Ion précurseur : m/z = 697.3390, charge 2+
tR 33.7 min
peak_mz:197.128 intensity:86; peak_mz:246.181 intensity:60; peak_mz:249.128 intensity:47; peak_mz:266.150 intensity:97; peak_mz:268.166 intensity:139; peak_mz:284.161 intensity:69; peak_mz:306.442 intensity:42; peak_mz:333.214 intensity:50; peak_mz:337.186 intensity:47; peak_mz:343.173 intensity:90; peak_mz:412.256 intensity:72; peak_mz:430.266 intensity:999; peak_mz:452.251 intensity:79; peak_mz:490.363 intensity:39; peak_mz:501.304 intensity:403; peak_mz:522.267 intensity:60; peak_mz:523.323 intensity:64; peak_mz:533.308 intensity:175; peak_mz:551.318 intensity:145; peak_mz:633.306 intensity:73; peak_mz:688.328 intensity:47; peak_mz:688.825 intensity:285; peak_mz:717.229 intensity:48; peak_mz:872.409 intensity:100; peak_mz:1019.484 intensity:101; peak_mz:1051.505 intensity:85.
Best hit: RADEAISEFAER
Confidence in the match: strong
Mods: none | Formula: C58H92N18O22 | Calculated monoisotopic mass: 1392.6634 Da | Mass error: +0.1 ppm | Matched intensity: 24% | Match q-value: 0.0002 | Observed mass: 1392.663 Da | Stretches of unproven order: R1-D3, E4-E8, A10-R12
Labelled peaks:
peak_mz:197.128 intensity:86 assignment:?; peak_mz:246.181 intensity:60 assignment:?; peak_mz:249.128 intensity:47 assignment:?; peak_mz:266.150 intensity:97 assignment:?; peak_mz:268.166 intensity:139 assignment:?; peak_mz:284.161 intensity:69 assignment:?; peak_mz:306.442 intensity:42 assignment:?; peak_mz:333.214 intensity:50 assignment:?; peak_mz:337.186 intensity:47 assignment:?; peak_mz:343.173 intensity:90 assignment:b3; peak_mz:412.256 intensity:72 assignment:?; peak_mz:430.266 intensity:999 assignment:?; peak_mz:452.251 intensity:79 assignment:?; peak_mz:490.363 intensity:39 assignment:?; peak_mz:501.304 intensity:403 assignment:?; peak_mz:522.267 intensity:60 assignment:y4; peak_mz:523.323 intensity:64 assignment:?; peak_mz:533.308 intensity:175 assignment:?; peak_mz:551.318 intensity:145 assignment:?; peak_mz:633.306 intensity:73 assignment:y5-H2O; peak_mz:688.328 intensity:47 assignment:p-H2O++; peak_mz:688.825 intensity:285 assignment:p-NH3++; peak_mz:717.229 intensity:48 assignment:?; peak_mz:872.409 intensity:100 assignment:b8; peak_mz:1019.484 intensity:101 assignment:b9; peak_mz:1051.505 intensity:85 assignment:y9.

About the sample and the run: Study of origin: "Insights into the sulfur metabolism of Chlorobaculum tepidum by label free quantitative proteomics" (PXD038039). Sample organism: Chlorobaculum tepidum TLS. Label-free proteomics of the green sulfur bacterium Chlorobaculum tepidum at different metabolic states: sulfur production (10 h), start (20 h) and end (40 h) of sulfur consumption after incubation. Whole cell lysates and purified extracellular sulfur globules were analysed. Sample conditions: material: extracellular sulfur globules; time: 20 hours post incubation. Digest: trypsin. Dissociation method: HCD.